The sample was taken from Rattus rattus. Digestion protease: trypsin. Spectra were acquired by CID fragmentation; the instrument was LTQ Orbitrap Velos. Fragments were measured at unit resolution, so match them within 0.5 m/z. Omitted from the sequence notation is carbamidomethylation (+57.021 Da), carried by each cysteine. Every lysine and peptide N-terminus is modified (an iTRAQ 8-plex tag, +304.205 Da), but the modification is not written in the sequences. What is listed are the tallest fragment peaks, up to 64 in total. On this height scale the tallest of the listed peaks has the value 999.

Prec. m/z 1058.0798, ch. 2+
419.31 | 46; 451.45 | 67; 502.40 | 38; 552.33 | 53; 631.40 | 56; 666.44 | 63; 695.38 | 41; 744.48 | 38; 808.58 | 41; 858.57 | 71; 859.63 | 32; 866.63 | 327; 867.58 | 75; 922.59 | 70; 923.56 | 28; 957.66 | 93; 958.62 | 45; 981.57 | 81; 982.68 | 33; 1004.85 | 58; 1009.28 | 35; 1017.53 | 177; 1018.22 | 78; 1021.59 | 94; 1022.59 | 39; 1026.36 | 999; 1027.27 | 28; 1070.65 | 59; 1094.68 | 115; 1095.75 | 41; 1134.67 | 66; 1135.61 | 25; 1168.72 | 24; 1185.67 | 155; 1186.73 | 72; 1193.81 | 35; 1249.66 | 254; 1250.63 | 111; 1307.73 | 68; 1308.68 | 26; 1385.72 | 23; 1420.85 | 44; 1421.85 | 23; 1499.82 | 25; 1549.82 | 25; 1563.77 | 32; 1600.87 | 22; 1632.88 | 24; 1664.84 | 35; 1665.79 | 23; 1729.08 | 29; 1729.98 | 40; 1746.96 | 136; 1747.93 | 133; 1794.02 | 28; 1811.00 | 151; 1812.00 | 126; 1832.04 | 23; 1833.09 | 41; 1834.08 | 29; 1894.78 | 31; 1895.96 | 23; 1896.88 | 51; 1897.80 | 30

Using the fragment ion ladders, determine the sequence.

Charge 2+ and m/z 1058.0798 put the neutral mass of the precursor at 2114.145 Da.

y series, read from the C-terminus, starting from water plus a proton (19.018):
y1 451.45: +432.43 = K(+304.21)
y2 552.33: +100.88 = T
y3 666.44: +114.11 = N
y5 866.63: +200.19 = a mass that would fit A + E, or L/I + S, or T + V
y6 981.57: +114.94 = D
y7 1094.68: +113.11 = L/I
y8 1193.81: +99.13 = V
y9 1307.73: +113.92 = N
y10 1420.85: +113.12 = L/I
y11 1549.82: +128.97 = E
Delta (MH+ - last y): 565.33 = a mass that would fit C(+57.02) + T, or F + N, or M(+15.99) + N, after taking off the terminal +304.21

The b ions, taken from the N-terminus, build up from a proton (1.007):
b1 419.31: +418.30 = N with the terminal +304.21
b3 695.38: +276.07 = a mass that would fit E + F, or E + M(+15.99), or L/I + Y
b4 808.58: +113.20 = L/I
b5 922.59: +114.01 = N
b6 1021.59: +99.00 = V
b7 1134.67: +113.08 = L/I
b8 1249.66: +114.99 = D
b ion 1563.77: +314.11 = a mass that would fit Q + W
b ion 1664.84: +101.07 = T
MH+ - H2O - last b ion: 432.30 = K(+304.21)

The complement of y 1549.82 lies 147.03 from b 419.31: a gap consistent with F, or M(+15.99)

The steps fix N(147.03 Da)ELNVLD(200.19 Da)NTK, where a mass stands for residues that they leave open. Any L could be I.

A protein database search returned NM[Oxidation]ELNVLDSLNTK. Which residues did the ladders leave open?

147.03 Da is M[Oxidation], whose residues add up to 147.035.
200.19 Da is SL, whose residues add up to 200.116.
Peptide mass: 2114.150 Da (calculated).

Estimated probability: 99%
Labelled peaks:
- 451.45: y1
- 552.33: y2
- 666.44: y3
- 866.63: y5
- 981.57: y6
- 1094.68: y7
- 1193.81: y8
- 1307.73: y9
- 1420.85: y10
- 1549.82: y11
- 419.31: b1
- 695.38: b3
- 808.58: b4
- 922.59: b5
- 1021.59: b6
- 1134.67: b7
- 1249.66: b8
- 1563.77: b11
- 1664.84: b12
- 867.58: y5 isotope
- 923.56: b5 isotope
- 982.68: y6 isotope
- 1022.59: b6 isotope
- 1095.75: y7 isotope
- 1135.61: b7 isotope
- 1250.63: b8 isotope
- 1665.79: b12 isotope